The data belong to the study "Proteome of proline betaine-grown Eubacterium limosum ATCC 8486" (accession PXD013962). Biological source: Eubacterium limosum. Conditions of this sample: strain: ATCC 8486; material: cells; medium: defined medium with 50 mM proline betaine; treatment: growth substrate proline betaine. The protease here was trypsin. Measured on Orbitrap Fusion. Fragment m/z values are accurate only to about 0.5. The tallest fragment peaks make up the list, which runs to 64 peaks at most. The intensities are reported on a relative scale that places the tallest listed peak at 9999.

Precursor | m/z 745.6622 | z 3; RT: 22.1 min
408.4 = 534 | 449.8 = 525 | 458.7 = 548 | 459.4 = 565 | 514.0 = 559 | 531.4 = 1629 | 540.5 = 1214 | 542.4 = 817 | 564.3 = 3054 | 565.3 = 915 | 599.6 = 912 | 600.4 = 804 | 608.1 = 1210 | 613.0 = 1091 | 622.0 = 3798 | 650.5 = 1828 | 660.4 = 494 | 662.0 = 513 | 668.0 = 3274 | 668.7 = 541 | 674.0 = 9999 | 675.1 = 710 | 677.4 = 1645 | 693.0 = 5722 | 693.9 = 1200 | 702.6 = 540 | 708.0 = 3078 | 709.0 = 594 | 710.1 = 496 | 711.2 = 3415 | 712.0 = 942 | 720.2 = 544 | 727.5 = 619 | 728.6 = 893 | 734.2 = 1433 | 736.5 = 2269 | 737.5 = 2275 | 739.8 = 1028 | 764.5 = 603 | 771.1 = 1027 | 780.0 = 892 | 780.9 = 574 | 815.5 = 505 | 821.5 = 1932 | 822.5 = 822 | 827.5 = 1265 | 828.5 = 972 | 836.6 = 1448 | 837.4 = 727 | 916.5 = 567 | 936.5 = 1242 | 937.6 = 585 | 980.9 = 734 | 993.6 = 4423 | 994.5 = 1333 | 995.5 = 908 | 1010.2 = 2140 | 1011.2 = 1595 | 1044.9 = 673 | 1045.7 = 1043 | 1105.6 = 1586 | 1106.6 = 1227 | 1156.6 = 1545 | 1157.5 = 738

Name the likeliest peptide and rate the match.
TDPNHHLTYYGDGSLGC[+57.0215]AEK (0.99)

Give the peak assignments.
408.4 b7^2, 458.7 b8^2, 540.5 b9^2, 564.3 y5, 613.0 b10-H2O^2, 622.0 b10^2, 650.5 b11^2, 674.0 y18^3, 677.4 y6, 708.0 b12^2, 711.2 y13^2, 727.5 b13-H2O^2, 736.5 b13^2, 739.8 prec-H2O^3, 764.5 y7, 771.1 b14-H2O^2, 780.0 b14^2, 815.5 b7, 821.5 y8, 822.5 y8+i, 836.6 b15^2, 916.5 b8, 936.5 y9, 937.6 y9+i, 993.6 y10, 994.5 y10+i, 1010.2 y18^2, 1156.6 y11, 1157.5 y11+i

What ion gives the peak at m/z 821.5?
It is y8 at m/z 821.5: the last 8 residues (GSLGCAEK), charge 1+.

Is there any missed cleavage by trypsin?
None.

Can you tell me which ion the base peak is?
For m/z 674.0, the assignment is y18^3: the last 18 residues (PNHHLTYYGDGSLGCAEK), charge 3+.

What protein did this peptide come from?
Amidohydrolase family protein (PTZ04_01675, A0ABT5UJ80), residues 25 to 44; the same sequence is also encoded elsewhere (other genes: 2).